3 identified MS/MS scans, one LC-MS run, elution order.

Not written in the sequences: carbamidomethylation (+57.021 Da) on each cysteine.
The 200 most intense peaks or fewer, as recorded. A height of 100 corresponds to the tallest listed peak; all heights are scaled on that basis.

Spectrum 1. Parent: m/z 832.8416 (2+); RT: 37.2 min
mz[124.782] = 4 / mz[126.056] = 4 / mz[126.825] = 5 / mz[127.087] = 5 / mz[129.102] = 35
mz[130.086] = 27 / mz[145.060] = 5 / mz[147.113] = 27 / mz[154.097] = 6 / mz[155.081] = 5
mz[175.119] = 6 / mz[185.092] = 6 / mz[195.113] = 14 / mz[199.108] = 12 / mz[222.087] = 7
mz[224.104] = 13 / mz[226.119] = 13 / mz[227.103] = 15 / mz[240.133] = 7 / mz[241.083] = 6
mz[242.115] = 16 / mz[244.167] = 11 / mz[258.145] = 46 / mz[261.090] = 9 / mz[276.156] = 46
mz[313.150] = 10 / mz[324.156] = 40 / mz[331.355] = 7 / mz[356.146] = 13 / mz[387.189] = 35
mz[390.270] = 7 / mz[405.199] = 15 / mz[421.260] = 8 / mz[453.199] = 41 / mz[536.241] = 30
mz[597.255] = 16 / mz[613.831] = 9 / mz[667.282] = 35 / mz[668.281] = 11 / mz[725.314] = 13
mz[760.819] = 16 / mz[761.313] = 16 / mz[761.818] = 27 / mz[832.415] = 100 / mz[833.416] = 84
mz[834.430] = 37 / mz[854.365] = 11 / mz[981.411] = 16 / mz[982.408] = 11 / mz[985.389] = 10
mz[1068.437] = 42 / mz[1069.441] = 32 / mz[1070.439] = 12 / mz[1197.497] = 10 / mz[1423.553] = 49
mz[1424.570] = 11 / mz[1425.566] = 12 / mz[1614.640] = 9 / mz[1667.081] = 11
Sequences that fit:
- SGPPEESGQEMMEEK (confidence 99%)
Labelled peaks:
- 147.113: y1 +K
- 276.156: y2 +E
- 405.199: y3 +E
- 536.241: y4 +M
- 667.282: y5 +M
- 981.411: y8 +GQE
- 1068.437: y9 +S
- 760.819: y13^2
- 145.060: b2 +SG
- 242.115: b3 +P
- 597.255: b6 +PEE
- 129.102: y1-H2O
- 130.086: y1-NH3
- 258.145: y2-H2O
- 387.189: y3-H2O
- 224.104: b3-H2O
- 127.087: internal GP-CO
- 155.081: internal GP
- 195.113: internal PP
- 199.108: internal PE-CO
- 227.103: internal PE
- 261.090: internal EM
- 324.156: internal PPE
- 356.146: internal PEE
- 453.199: internal PPEE
- 668.281: y5 isotope
- 982.408: y8 isotope
- 1069.441: y9 isotope
- 1070.439: y9 2nd isotope

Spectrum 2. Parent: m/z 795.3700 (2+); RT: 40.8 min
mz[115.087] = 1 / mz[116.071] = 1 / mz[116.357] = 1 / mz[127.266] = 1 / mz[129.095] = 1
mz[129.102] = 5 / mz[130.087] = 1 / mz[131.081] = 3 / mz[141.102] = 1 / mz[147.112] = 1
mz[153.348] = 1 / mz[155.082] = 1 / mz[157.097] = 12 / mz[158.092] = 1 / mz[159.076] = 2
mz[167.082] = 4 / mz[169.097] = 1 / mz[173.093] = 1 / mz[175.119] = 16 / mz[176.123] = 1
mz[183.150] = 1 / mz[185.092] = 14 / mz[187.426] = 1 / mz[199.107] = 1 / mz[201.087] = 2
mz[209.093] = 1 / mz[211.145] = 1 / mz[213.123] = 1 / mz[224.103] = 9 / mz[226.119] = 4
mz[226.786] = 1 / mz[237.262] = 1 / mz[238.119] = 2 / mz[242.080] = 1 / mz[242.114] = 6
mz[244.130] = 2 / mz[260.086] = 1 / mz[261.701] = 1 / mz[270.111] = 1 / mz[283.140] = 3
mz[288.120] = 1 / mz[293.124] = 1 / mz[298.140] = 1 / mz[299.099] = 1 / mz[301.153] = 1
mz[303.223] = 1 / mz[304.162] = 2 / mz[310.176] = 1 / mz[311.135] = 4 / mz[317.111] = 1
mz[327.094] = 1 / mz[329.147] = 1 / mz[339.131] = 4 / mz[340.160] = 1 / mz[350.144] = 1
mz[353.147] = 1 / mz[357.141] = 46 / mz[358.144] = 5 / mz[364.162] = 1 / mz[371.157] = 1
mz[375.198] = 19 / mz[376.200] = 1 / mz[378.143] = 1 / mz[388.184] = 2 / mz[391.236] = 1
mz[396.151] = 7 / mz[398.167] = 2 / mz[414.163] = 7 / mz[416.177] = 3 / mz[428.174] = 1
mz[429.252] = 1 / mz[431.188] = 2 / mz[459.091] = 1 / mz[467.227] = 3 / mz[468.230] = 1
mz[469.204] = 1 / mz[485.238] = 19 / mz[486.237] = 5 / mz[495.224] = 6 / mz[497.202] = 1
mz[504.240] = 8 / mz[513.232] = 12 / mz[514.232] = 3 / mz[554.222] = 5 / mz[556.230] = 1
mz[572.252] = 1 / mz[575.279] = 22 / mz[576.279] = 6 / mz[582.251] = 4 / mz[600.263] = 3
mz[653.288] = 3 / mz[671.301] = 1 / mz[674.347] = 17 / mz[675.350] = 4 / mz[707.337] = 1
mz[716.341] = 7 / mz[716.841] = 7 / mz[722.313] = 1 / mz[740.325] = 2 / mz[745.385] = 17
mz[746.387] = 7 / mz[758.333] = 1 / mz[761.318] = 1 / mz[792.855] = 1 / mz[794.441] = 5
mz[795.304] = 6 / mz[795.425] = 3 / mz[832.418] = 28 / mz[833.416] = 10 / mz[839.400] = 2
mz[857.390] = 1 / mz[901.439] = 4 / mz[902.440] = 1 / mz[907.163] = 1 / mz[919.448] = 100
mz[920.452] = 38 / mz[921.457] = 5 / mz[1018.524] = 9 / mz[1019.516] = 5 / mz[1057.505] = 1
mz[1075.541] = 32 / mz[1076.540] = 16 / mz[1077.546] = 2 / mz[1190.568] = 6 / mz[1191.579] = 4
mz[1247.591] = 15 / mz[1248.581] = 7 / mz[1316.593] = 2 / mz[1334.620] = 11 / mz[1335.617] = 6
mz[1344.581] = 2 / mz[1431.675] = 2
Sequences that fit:
- SAPSGDGVSSAVAEAQ[+0.9840]R (confidence 90%)
Labelled peaks:
- 175.119: y1 +R
- 304.162: y2 +Q[+0.9840]
- 375.198: y3 +A
- 504.240: y4 +E
- 575.279: y5 +A
- 674.347: y6 +V
- 745.385: y7 +A
- 832.418: y8 +S
- 919.448: y9 +S
- 1018.524: y10 +V
- 1075.541: y11 +G
- 1190.568: y12 +D
- 1247.591: y13 +G
- 1334.620: y14 +S
- 1431.675: y15 +P
- 716.341: y15^2
- 159.076: b2 +SA
- 671.301: b8
- 758.333: b9 +S
- 158.092: y1-NH3
- 901.439: y9-H2O
- 707.337: y15-H2O^2
- 238.119: b3-H2O
- 497.202: b6-H2O
- 554.222: b7-H2O
- 653.288: b8-H2O
- 740.325: b9-H2O
- 131.081: a2
- 129.102: internal GV-CO
- 141.102: internal AP-CO
- 157.097: internal GV
- 167.082: internal PS-H2O
- 169.097: internal AP
- 173.093: internal AE-CO
- 185.092: internal PS
- 201.087: internal AE
- 224.103: internal PSG-H2O
- 226.119: internal GVS-H2O
- 242.080: internal SGD-H2O
- 242.114: internal PSG
- 244.130: internal GVS
- 260.086: internal SGD
- 317.111: internal SGDG
- 329.147: internal GDGV
- 357.141: internal PSGD
- 414.163: internal PSGDG
- 513.232: internal PSGDGV
- 176.123: y1 isotope
- 358.144: internal PSGD isotope
- 376.200: y3 isotope
- 514.232: internal PSGDGV isotope
- 576.279: y5 isotope
- 675.350: y6 isotope
- 716.841: y15^2 isotope
- 746.387: y7 isotope
- 833.416: y8 isotope
- 902.440: y9-H2O isotope
- 920.452: y9 isotope
- 921.457: y9 2nd isotope
- 1076.540: y11 isotope
- 1077.546: y11 2nd isotope
- 1191.579: y12 isotope
- 1335.617: y14 isotope

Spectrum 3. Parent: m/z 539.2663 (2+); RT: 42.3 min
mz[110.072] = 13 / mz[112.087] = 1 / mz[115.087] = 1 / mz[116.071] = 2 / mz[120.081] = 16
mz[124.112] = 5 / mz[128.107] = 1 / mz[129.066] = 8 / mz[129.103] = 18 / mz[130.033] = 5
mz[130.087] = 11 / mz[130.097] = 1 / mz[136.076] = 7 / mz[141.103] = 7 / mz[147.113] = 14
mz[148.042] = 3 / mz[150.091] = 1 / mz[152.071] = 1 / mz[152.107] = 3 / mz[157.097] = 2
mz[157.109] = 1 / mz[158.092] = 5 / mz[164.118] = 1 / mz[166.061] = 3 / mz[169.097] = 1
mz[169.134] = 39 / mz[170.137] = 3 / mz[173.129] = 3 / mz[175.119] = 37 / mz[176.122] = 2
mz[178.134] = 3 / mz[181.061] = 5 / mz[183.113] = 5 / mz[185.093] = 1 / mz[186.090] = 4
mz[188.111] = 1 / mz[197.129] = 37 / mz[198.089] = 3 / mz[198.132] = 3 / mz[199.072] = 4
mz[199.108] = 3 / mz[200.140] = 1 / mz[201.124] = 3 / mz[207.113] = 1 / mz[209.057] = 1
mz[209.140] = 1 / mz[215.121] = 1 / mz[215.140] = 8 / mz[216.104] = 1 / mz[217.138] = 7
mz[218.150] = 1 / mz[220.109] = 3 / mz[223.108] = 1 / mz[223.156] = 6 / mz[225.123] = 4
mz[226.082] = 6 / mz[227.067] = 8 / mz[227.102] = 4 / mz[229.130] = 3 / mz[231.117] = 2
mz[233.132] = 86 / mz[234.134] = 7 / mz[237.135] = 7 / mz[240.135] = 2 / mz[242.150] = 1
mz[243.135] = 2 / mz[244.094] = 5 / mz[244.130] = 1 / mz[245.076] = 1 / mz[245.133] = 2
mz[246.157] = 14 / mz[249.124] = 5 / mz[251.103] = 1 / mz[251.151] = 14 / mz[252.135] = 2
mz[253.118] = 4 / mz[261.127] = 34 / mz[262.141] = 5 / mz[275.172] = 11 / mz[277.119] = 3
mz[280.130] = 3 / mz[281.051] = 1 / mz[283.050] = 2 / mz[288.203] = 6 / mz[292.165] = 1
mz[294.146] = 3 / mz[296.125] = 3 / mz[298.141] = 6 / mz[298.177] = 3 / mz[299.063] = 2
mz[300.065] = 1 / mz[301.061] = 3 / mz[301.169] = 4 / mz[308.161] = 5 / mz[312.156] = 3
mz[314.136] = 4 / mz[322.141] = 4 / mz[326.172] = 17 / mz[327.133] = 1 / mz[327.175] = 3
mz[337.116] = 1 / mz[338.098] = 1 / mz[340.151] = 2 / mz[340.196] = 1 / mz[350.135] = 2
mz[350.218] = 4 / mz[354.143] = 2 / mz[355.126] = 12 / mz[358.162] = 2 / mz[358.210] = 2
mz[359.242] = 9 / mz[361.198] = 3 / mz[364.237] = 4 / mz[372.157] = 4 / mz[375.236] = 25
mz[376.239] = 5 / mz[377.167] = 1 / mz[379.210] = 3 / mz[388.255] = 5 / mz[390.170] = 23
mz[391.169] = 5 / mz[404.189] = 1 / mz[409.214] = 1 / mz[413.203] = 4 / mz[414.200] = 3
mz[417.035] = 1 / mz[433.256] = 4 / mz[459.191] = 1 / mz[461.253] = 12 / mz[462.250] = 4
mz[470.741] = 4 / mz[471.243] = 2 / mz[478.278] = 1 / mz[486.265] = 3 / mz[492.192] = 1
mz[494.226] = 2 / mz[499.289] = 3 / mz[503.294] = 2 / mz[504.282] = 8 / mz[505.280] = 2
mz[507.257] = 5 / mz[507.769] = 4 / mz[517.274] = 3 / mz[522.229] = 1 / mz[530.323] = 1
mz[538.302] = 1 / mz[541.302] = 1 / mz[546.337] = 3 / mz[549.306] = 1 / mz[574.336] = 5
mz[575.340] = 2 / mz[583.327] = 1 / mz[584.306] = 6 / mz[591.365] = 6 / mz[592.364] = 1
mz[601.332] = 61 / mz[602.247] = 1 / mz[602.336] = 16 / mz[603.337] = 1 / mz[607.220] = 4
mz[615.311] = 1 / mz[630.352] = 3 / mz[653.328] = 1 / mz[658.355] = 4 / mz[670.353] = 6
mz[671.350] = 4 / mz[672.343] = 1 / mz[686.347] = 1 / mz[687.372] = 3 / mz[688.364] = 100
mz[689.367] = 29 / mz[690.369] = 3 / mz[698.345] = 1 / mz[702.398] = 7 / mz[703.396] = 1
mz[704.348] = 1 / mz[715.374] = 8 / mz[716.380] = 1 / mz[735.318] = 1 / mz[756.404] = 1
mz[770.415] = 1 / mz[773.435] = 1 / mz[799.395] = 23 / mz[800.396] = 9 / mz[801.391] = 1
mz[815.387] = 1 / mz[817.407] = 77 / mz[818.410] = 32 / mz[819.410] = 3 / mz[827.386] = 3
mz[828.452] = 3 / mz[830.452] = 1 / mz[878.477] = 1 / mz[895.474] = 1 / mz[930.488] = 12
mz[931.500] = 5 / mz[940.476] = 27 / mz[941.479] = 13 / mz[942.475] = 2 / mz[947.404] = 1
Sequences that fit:
- M[+15.9949]LESPESLR (confidence 99%)
Labelled peaks:
- 175.119: y1 +R
- 288.203: y2 +L
- 375.236: y3 +S
- 504.282: y4 +E
- 601.332: y5 +P
- 301.169: y5^2
- 688.364: y6 +S
- 817.407: y7 +E
- 930.488: y8 +L
- 261.127: b2 +M[+15.9949]L
- 390.170: b3 +E
- 157.109: y1-H2O
- 158.092: y1-NH3
- 358.210: y3-NH3
- 486.265: y4-H2O
- 244.130: y4-NH3^2
- 583.327: y5-H2O
- 584.306: y5-NH3
- 292.165: y5-H2O^2
- 670.353: y6-H2O
- 799.395: y7-H2O
- 197.129: b2-CH4SO
- 326.172: b3-CH4SO
- 372.157: b3-H2O
- 413.203: b4-CH4SO
- 459.191: b4-H2O
- 233.132: a2
- 157.097: internal SP-CO
- 173.129: internal SL-CO
- 183.113: internal SL-H2O
- 185.093: internal SP
- 199.108: internal PE-CO
- 201.124: internal SL
- 215.140: internal LE-CO
- 225.123: internal LE-H2O
- 227.102: internal PE
- 243.135: internal LE
- 296.125: internal ESP-H2O
- 314.136: internal ESP
- 112.087: imm(R-NH3)
- 176.122: y1 isotope
- 198.132: b2-CH4SO isotope
- 234.134: a2 isotope
- 327.175: b3-CH4SO isotope
- 376.239: y3 isotope
- 602.336: y5 isotope
- 603.337: y5 2nd isotope
- 671.350: y6-H2O isotope
- 689.367: y6 isotope
- 690.369: y6 2nd isotope
- 800.396: y7-H2O isotope
- 818.410: y7 isotope
- 819.410: y7 2nd isotope

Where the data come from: Source organism: Homo sapiens. Fragmentation = HCD.